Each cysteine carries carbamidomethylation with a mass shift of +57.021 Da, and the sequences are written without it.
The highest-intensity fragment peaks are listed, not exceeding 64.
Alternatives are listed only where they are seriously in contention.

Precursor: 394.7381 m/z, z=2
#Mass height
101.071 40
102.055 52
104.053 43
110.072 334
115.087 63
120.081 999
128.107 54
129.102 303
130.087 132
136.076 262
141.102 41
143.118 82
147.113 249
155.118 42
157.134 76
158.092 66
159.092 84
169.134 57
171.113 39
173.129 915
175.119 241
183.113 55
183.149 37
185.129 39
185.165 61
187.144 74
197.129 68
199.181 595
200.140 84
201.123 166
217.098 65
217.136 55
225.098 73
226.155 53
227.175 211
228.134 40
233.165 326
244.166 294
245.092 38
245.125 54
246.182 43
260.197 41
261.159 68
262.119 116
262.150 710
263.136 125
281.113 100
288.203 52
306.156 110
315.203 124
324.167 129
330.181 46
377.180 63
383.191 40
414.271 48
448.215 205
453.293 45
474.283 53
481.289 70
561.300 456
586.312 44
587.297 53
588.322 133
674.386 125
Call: FNIVAPK - 0.90
PTMs: none | Theoretical neutral mass: 787.4592 Da | Matched intensity: 25% | Termini: one end was not made by the enzyme
Explained peaks: 147.113 y1; 244.166 y2; 315.203 y3; 414.271 y4; 262.119 b2; 129.102 y1-H2O; 130.087 y1-NH3; 226.155 y2-H2O; 245.092 b2-NH3; 120.081 immonium F

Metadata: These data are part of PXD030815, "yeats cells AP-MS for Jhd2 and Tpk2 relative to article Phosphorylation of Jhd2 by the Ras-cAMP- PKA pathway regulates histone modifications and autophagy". Sampled organism(s): Saccharomyces cerevisiae. Sample details: material: affinity-purified protein complexes from cell lysate; medium: YPD rich medium; time: grown to OD600 1.0; extract: anti-FLAG or IgG bead affinity purification, on-bead trypsin digest. enzyme=trypsin. How were the spectra acquired? On Q Exactive HF, using HCD.